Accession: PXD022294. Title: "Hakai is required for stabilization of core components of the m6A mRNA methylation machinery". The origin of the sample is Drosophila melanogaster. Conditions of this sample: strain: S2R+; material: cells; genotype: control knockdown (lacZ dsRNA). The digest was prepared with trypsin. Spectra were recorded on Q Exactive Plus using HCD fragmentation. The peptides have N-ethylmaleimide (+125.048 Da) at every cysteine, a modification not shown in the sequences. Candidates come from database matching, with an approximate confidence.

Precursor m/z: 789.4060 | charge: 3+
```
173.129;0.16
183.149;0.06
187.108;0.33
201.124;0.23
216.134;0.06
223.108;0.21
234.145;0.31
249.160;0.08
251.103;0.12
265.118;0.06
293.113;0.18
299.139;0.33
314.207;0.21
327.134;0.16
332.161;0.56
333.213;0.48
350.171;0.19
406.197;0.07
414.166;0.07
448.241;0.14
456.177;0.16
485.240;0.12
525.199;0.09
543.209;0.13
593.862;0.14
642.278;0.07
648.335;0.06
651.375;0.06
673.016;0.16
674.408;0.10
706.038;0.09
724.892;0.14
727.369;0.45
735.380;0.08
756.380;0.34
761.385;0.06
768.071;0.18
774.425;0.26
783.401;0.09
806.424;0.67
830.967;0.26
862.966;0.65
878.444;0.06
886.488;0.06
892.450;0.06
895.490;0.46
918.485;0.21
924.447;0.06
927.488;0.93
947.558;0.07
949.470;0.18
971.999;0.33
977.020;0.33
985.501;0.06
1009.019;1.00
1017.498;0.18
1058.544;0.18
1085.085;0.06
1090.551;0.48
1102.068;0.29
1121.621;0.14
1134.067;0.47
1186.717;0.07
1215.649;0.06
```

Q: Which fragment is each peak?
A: 1009.019 = y16++, 927.488 = y15++, 806.424 = y13++, 862.966 = y14++, 332.161 = b3-H2O+, 333.213 = y3+, 1090.551 = y17++, 1134.067 = y18++, 895.490 = y15-CH4SO++, 727.369 = y17+++, 756.380 = y18+++, 977.020 = y16-CH4SO++, 187.108 = b2+, 299.139 = internal-YY-CO, 234.145 = y2+, 1102.068 = y18-CH4SO++, 830.967 = y14-CH4SO++, 774.425 = y13-CH4SO++, 918.485 = y15-H2O++, 223.108 = internal-SY-CO, 350.171 = b3+, 1017.498 = b16++, 293.113 = internal-YE, 768.071 = prec-CH4SO+++, 327.134 = internal-YY, 456.177 = internal-YYE, 673.016 = y16+++, 593.862 = y10++, 448.241 = y4+, 724.892 = y12++, 543.209 = internal-SYYE, 251.103 = internal-SY, 674.408 = y6+, 783.401 = prec-H2O+++, 414.166 = internal-SYY, 1186.717 = y10+, 406.197 = internal-YEI, 642.278 = b5+, 651.375 = y11++, 216.134 = y2-H2O+, 265.118 = internal-YE-CO

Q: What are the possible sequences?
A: VSYYEIYM[Oxidation]DKIRDLLDVSK
Match probability: 99%
Runners-up: none